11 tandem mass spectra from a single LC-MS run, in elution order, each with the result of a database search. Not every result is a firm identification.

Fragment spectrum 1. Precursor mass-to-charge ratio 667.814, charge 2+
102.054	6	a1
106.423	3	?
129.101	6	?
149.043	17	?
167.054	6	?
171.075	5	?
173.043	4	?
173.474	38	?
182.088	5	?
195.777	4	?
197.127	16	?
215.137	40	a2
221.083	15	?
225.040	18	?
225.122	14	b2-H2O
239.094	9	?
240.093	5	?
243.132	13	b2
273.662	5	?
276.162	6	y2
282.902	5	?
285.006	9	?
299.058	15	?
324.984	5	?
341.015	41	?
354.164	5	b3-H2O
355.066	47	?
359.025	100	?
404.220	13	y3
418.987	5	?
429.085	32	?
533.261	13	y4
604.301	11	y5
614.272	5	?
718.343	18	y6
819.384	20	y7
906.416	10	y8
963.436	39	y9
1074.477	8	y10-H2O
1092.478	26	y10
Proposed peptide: ELEGSTNAEQTR
ID confidence: 99%
Calculated monoisotopic mass: 1333.6110 Da | Explained intensity: 36% | Precursor neutral mass: 1333.613 Da

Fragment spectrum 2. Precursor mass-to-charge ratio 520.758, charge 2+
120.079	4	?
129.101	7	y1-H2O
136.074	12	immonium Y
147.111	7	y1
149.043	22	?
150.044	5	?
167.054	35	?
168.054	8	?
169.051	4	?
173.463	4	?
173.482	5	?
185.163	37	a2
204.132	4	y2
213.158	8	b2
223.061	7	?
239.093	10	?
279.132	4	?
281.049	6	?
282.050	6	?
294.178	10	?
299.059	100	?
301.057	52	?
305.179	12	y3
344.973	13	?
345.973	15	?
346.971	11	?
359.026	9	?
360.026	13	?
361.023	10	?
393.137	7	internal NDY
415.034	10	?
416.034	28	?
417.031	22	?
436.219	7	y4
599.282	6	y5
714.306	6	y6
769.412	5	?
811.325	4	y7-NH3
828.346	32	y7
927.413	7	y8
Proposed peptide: LVNDYMTGK
ID confidence: 99%
Calculated monoisotopic mass: 1039.5008 Da | Explained intensity: 27% | Precursor neutral mass: 1039.501 Da

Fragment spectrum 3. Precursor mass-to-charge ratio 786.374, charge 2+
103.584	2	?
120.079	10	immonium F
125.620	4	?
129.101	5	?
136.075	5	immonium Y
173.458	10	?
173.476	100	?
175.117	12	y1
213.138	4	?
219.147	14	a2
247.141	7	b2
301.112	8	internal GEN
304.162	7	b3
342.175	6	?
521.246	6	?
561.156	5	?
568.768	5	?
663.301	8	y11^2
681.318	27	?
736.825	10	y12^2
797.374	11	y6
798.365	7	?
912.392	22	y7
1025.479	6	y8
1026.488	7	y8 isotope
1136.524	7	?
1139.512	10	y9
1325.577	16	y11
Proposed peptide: VFGENIDYSEKDR
ID confidence: 99%
Calculated monoisotopic mass: 1570.7264 Da | Explained intensity: 45% | Precursor neutral mass: 1570.733 Da

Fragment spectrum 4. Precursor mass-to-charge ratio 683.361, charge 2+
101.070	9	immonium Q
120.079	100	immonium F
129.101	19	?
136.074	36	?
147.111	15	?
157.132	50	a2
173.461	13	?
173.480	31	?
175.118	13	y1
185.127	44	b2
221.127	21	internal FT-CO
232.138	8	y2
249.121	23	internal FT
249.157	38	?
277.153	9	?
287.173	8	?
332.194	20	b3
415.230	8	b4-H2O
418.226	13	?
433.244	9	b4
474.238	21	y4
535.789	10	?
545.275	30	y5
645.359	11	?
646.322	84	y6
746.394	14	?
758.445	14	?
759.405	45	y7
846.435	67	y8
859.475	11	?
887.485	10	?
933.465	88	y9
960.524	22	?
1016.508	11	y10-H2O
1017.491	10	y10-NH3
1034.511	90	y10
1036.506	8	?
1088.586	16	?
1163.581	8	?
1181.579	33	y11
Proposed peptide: ALFTSSLTANQGR
ID confidence: 99%
Calculated monoisotopic mass: 1364.7048 Da | Explained intensity: 72% | Precursor neutral mass: 1364.707 Da

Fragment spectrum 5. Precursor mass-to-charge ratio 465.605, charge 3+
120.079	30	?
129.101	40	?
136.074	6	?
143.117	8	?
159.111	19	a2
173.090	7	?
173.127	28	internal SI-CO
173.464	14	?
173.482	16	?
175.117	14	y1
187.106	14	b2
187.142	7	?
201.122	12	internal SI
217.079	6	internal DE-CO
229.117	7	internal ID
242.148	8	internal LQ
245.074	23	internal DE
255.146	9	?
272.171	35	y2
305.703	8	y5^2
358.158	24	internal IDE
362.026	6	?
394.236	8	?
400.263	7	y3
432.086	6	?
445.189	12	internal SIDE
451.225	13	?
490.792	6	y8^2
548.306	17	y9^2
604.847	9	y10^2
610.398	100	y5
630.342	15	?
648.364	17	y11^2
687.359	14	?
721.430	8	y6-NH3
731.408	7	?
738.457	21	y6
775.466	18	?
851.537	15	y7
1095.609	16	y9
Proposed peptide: VSIDELQPLKPR
ID confidence: 99%
Calculated monoisotopic mass: 1393.7929 Da | Explained intensity: 65% | Precursor neutral mass: 1393.793 Da

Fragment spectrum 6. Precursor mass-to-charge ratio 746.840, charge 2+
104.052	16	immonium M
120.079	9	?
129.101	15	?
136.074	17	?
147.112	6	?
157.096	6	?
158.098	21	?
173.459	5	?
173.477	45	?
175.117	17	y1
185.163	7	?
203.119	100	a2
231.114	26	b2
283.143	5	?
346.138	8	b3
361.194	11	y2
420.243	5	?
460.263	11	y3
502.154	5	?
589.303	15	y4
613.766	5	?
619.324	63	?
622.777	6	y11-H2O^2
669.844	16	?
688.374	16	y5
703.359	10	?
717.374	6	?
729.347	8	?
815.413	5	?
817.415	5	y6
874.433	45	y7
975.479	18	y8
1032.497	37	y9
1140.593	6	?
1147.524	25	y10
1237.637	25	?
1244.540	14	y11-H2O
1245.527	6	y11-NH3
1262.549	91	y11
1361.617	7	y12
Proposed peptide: MVDDGTGEVEVWR
ID confidence: 99%
Calculated monoisotopic mass: 1491.6664 Da | Explained intensity: 62% | Precursor neutral mass: 1491.665 Da

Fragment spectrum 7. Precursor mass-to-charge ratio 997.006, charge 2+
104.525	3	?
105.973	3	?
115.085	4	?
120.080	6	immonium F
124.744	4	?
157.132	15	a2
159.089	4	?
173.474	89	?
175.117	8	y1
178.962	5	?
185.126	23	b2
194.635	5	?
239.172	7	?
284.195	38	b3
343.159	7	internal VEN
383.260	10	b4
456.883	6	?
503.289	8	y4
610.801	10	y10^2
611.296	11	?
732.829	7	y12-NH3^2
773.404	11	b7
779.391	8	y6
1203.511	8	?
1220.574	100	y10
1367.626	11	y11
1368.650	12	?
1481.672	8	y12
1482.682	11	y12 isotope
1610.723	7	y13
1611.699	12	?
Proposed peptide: AIVVENFPQSEEFSQLR
ID confidence: 90%
Calculated monoisotopic mass: 1991.9953 Da | Explained intensity: 63% | Precursor neutral mass: 1991.997 Da

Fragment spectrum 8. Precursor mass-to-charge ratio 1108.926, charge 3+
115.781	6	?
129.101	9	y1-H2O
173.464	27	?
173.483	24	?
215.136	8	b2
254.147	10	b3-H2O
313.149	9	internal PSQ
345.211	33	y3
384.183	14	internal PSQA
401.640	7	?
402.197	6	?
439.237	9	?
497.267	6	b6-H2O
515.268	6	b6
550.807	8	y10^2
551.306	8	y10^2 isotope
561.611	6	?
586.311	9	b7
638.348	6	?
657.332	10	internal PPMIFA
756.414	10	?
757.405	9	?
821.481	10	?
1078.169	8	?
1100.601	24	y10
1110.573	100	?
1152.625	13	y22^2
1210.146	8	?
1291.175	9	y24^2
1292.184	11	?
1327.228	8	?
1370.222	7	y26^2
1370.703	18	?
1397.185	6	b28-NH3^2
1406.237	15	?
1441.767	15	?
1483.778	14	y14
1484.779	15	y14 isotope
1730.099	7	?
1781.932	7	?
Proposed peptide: LTGATAASAYNPQGLKPTVPSQAPPMIFAVPTK
ID confidence: 90%
Calculated monoisotopic mass: 3323.7588 Da | Explained intensity: 41% | Precursor neutral mass: 3323.756 Da

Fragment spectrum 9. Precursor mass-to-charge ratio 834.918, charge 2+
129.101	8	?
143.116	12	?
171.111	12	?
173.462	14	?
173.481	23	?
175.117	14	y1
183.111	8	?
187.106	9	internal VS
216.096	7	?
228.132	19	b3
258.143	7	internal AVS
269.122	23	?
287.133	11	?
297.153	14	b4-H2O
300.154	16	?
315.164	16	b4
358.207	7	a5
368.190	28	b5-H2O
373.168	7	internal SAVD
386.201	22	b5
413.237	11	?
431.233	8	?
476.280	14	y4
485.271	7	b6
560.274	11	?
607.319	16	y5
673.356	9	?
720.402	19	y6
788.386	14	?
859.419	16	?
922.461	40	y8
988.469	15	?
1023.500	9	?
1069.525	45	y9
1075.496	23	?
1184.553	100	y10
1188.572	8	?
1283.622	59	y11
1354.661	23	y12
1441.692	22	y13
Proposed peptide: GAVSAVDFSDIMSTIR
ID confidence: 99%
Calculated monoisotopic mass: 1667.8189 Da | Explained intensity: 65% | Precursor neutral mass: 1667.821 Da
Likely interfering peptide: AVELLAEVVQSSSLSEADIEQQR, 3+, precursor 834.43. Ions: 171.111 [b2], 300.154 [b3], 413.237 [b4], 431.233 [y3], 560.274 [y4], 673.356 [y5], 788.386 [y6], 859.419 [y7], 988.469 [y8], 1075.496 [y9], 1188.572 [y10]

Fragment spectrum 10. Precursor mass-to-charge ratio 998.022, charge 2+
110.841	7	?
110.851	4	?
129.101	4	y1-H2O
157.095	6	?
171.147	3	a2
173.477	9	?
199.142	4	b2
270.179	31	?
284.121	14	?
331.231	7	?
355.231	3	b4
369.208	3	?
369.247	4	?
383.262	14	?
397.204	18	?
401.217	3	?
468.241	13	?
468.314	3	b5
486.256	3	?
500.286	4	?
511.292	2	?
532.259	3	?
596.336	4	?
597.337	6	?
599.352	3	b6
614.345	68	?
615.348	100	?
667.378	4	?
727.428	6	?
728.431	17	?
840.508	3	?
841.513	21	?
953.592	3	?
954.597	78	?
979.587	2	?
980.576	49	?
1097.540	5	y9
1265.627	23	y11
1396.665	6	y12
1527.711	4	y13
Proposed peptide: VVVGLMMPAPVYDAYELK
ID confidence: 90%
Calculated monoisotopic mass: 1994.0257 Da | Explained intensity: 10% | Precursor neutral mass: 1994.029 Da

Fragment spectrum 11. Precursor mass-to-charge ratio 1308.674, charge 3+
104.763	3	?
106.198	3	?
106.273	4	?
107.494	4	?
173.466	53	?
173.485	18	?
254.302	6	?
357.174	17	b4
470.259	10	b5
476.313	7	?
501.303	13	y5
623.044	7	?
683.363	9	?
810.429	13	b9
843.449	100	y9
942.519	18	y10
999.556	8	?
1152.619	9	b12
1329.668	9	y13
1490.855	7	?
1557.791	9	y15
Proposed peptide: GGEIIPSGVTIQPSIASVMEGETLDLNC(+57.02)IVPGTSPASVK
ID confidence: 60%
Precursor neutral mass: 3923.000 Da

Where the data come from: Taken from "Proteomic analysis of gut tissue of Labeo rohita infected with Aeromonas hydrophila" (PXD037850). Organism(s): Labeo rohita. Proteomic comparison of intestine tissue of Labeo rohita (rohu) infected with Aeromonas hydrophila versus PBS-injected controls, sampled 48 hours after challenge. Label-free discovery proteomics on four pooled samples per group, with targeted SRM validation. Recorded for this sample: material: intestine tissue; treatment: vehicle (PBS injection); time: 48 hours post infection. Proteins were digested with trypsin. Acquired on Orbitrap Fusion with HCD.